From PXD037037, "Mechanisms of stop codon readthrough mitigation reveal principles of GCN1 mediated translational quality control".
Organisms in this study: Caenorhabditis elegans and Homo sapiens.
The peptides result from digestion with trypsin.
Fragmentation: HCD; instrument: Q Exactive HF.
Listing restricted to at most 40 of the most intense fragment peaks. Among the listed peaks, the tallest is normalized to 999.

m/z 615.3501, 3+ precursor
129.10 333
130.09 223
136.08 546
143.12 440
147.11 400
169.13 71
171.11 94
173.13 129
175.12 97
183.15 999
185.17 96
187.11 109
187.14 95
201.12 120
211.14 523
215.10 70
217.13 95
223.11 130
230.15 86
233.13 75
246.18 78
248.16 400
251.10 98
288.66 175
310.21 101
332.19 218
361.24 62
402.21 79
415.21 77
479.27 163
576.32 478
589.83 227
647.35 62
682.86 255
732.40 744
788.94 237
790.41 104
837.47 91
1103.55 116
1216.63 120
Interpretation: GIPIVADGGIRDVGYITK [near certain]
Elemental formula: C83H138N22O25 | Monoisotopic mass: 1843.0203 Da | Mass error: +4.4 ppm | Share of listed intensity explained: 72% | Bond coverage: 9 of 17 | Measured neutral mass: 1843.028 Da
Identified fragments: y1-H2O at 129.10, y1-NH3 at 130.09, immonium Y at 136.08, a2 at 143.12, y1 at 147.11, b2 at 171.11, internal-IP-CO at 183.15, internal-DV-CO at 187.11, internal-IP at 211.14, internal-DV at 215.10, y2-H2O at 230.15, y2 at 248.16, internal-PIV at 310.21, y6-NH3 2+ at 332.19, y3 at 361.24, y11 2+ at 589.83, y12 2+ at 647.35, y13 2+ at 682.86, y14 2+ at 732.40, y15 2+ at 788.94, y16 2+ at 837.47